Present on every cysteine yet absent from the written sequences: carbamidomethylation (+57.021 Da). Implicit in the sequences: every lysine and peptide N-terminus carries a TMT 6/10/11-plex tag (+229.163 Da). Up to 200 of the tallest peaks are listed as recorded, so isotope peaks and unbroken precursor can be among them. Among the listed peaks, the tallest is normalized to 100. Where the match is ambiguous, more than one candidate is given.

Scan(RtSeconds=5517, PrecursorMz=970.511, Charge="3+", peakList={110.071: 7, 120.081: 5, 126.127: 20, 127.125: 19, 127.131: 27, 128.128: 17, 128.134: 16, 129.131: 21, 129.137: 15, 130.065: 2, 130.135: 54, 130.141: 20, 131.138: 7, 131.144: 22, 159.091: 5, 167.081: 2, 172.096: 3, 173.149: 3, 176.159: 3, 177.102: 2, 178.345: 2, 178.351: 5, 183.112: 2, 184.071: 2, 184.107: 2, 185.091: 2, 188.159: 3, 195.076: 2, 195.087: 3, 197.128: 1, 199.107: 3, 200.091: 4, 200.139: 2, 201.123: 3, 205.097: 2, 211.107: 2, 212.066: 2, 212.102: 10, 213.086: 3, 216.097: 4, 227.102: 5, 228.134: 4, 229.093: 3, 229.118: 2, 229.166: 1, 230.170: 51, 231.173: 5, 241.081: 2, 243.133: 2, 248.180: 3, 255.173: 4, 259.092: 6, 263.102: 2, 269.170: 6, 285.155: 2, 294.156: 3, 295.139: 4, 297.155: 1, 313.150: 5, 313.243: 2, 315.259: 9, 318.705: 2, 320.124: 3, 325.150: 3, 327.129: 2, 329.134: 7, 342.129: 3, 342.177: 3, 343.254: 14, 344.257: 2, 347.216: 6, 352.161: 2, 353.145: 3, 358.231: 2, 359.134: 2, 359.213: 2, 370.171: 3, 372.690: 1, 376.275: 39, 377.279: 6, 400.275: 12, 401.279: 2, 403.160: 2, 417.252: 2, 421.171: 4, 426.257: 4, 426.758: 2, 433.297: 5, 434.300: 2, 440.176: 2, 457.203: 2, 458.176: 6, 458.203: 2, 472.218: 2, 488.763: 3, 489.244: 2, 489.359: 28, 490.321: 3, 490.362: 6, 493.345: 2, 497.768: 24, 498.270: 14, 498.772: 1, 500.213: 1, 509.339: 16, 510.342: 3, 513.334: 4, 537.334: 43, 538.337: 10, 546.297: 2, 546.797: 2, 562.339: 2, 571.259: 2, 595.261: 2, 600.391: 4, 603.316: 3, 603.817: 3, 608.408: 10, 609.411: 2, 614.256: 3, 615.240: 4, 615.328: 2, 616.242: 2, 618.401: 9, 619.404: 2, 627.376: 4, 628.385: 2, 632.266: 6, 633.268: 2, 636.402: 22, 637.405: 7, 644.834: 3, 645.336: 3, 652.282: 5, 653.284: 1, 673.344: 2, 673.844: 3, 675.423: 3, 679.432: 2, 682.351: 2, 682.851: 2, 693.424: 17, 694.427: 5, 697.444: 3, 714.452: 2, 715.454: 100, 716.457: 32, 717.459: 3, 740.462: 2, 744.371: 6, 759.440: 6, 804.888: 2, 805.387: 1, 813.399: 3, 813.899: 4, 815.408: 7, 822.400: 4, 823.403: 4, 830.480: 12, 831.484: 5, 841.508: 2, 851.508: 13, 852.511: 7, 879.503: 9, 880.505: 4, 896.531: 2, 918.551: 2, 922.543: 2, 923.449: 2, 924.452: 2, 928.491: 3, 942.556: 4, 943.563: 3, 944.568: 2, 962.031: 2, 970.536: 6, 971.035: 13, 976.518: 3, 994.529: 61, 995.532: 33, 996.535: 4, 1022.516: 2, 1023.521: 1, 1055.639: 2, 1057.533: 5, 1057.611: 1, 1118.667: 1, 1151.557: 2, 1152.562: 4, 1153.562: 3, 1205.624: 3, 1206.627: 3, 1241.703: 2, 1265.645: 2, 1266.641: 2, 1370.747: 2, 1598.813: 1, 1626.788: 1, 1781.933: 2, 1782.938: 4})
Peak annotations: 376.275 -> y1, 489.359 -> y2, 618.401 -> y3, 715.454 -> y4, 358.231 -> y4 2+, 830.480 -> y5, 1057.611 -> y7, 343.254 -> b1, 400.275 -> b2, 537.334 -> b3, 269.170 -> b3 2+, 636.402 -> b4, 318.705 -> b4 2+, 693.424 -> b5, 347.216 -> b5 2+, 879.503 -> b6, 994.529 -> b7, 497.768 -> b7 2+, 546.297 -> b8 2+, 1205.624 -> b9, 603.316 -> b9 2+, 682.351 -> b11 2+, 813.399 -> b13 2+, 600.391 -> y3-H2O, 697.444 -> y4-H2O, 976.518 -> b7-H2O, 488.763 -> b7-H2O 2+, 644.834 -> b10-H2O 2+, 673.344 -> b11-H2O 2+, 673.844 -> b11-NH3 2+, 804.888 -> b13-NH3 2+, 315.259 -> a1, 509.339 -> a3, 608.408 -> a4, 851.508 -> a6, 177.102 -> internal-GF-CO, 184.107 -> internal-PN-CO, 185.091 -> internal-DP-CO, 195.087 -> internal-GH, 199.107 -> internal-PE-CO, 200.139 -> internal-LN-CO, 201.123 -> internal-DL-CO, 205.097 -> internal-GF, 212.102 -> internal-PN, 213.086 -> internal-DP, 216.097 -> internal-NT, 227.102 -> internal-PE, 228.134 -> internal-LN, 229.093 -> internal-NN, 229.118 -> internal-DL, 243.133 -> internal-EL, 263.102 -> internal-FD, 294.156 -> internal-GHV, 295.139 -> internal-PNT-H2O, 313.150 -> internal-PNT, 320.124 -> internal-GFD, 327.129 -> internal-DPN, 342.129 -> internal-DPE, 342.177 -> internal-LNN, 359.134 -> internal-GWD, 370.171 -> internal-PNTG, 421.171 -> internal-TGFD, 457.203 -> internal-DLNN, 458.203 -> internal-VGWD, 632.266 -> internal-PNTGFD, 110.071 -> immonium H, 120.081 -> immonium F, 159.091 -> immonium W, 230.170 -> tag ion, 126.127 -> tag reporter, 127.125 -> tag reporter, 127.131 -> tag reporter, 128.128 -> tag reporter, 128.134 -> tag reporter, 129.131 -> tag reporter, 129.137 -> tag reporter, 130.135 -> tag reporter, 130.141 -> tag reporter, 131.138 -> tag reporter, 131.144 -> tag reporter, 231.173 -> tag ion iso1, 344.257 -> b1 iso1, 377.279 -> y1 iso1, 401.279 -> b2 iso1, 490.362 -> y2 iso1, 498.270 -> b7 2+ iso1, 498.772 -> b7 2+ iso2, 510.342 -> a3 iso1, 538.337 -> b3 iso1, 546.797 -> b8 2+ iso1, 603.817 -> b9 2+ iso1, 609.411 -> a4 iso1, 619.404 -> y3 iso1, 633.268 -> internal-PNTGFD iso1, 637.405 -> b4 iso1, 645.336 -> b10-H2O 2+ iso1, 682.851 -> b11 2+ iso1, 694.427 -> b5 iso1, 716.457 -> y4 iso1, 717.459 -> y4 iso2, 805.387 -> b13-NH3 2+ iso1, 813.899 -> b13 2+ iso1, 831.484 -> y5 iso1, 852.511 -> a6 iso1, 880.505 -> b6 iso1, 995.532 -> b7 iso1, 996.535 -> b7 iso2, 1206.627 -> b9 iso1
Plausible peptides: {"IGHVGWDPNTGFDLNNLDPELK": "99%"}
Backbone bonds with an ion: 17 of 21 | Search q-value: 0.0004 | Observed mass: 2908.511 Da | Peptide ends: one end was not made by the enzyme | Residues whose order the peaks leave open: T10-G11, F12-D13, L14-N15, N16-L17

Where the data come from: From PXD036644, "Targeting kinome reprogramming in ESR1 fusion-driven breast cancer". Species in the dataset: Homo sapiens and Mus musculus. Conditions of this sample: material: patient-derived xenograft tumor; clinical group: ER-positive breast cancer; fraction: 05. Cleaved with trypsin. Note that the data were acquired on LTQ Orbitrap with HCD fragmentation.